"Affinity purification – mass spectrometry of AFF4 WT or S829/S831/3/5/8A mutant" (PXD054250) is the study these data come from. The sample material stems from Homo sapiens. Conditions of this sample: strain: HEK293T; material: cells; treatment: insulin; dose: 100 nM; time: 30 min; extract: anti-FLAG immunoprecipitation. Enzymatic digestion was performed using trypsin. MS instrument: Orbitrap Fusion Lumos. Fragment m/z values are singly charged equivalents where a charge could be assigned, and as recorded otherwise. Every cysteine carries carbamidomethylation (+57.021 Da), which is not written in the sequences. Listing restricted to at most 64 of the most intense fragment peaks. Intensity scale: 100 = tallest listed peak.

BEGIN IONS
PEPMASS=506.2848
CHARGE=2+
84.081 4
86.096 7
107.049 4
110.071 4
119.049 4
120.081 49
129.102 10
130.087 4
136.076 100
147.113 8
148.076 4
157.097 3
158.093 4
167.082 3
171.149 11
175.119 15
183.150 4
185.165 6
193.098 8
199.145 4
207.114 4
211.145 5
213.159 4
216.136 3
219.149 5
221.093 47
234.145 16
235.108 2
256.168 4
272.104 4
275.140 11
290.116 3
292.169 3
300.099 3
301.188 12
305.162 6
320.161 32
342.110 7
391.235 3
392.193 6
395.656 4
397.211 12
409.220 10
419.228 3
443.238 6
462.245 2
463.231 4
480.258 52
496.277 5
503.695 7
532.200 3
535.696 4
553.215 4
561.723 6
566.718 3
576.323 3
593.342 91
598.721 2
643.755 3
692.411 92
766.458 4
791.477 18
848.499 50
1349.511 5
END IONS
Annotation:
mz,ion
175.119,y1 +R
409.220,y3 +SF
480.258,y4 +A
593.342,y5 +I
692.411,y6 +V
791.477,y7 +V
848.499,y8 +G
221.093,b2 +YG
320.161,b3 +V
419.228,b4 +V
158.093,y1-NH3
305.162,y2-NH3
392.193,y3-NH3
462.245,y4-H2O
463.231,y4-NH3
193.098,a2
292.169,a3
391.235,a4
129.102,int(GV-CO)
157.097,int(GV)
171.149,int(VV-CO)
185.165,int(VI-CO)
199.145,int(VV)
207.114,int(SF-CO)
213.159,int(VI)
235.108,int(SF)
256.168,int(GVV)
86.096,imm(L/I)
120.081,imm(F)
136.076,imm(Y)
Assignment: YGVVIASFR
Chance of being right: 99%
Also possible: nothing close
Mods: none | Precursor mass error: +0.1 ppm | Protein match: Dedicator of cytokinesis protein 4 (DOCK4, Q8N1I0) | Residues: 10-18 | Organism: Homo sapiens | Neutral mass: 1010.555 Da | Order not fixed by the main ion series: S7-F8